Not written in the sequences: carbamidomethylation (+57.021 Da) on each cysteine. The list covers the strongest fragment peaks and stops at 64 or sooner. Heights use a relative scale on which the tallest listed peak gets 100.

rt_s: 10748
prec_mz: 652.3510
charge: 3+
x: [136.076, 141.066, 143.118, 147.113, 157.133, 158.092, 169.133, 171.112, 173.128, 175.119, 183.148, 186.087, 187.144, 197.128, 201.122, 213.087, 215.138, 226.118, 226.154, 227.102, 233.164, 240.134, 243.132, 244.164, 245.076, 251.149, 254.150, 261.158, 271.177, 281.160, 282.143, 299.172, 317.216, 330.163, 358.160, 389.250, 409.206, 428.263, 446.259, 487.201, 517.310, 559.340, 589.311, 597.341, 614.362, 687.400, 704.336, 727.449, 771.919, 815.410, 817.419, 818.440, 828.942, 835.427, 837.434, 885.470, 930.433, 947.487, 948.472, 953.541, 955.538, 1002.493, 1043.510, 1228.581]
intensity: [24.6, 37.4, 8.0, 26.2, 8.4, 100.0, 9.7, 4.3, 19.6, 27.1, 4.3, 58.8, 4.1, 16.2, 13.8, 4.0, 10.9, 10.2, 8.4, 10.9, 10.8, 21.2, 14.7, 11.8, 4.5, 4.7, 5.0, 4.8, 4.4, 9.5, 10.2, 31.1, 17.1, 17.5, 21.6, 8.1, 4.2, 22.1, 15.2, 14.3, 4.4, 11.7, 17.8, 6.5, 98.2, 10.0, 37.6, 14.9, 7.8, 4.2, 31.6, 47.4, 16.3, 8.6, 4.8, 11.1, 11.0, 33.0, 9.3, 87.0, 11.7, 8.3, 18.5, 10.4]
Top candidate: NALN[Deamidated]GIRFDPEIPQTLR (0.99)
Calculated mass: 1954.0272 Da; Precursor error: +2.0 ppm; Matched intensity: 50%; Cleavages seen: 8 of 16; From protein: RNA-binding protein with multiple splicing (RBPMS, Q93062); Position in protein: 79-95; Taxon: Homo sapiens; Observed mass: 1954.031 Da
Marked peaks: y1 175.119; y3 389.250; y4 517.310; y5 614.362; y6 727.449; y8 953.541; y14²⁺ 828.942; y15²⁺ 885.470; b2 186.087; b3 299.172; b9 1002.493; b11 1228.581; y5-NH3 597.341; b3-H2O 281.160; b3-NH3 282.143; a2 158.092; a3 271.177; internal GI-CO 143.118; internal GI 171.112; internal TL-CO 187.144; internal TL-H2O 197.128; internal DP 213.087; internal TL 215.138; internal PQ 226.118; internal PE 227.102; internal EI 243.132

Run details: Source species: Homo sapiens. Recorded for this sample: material: cell line; strain: OVKATE. Enzymatic digestion was performed using trypsin. Fragment ions were generated by HCD.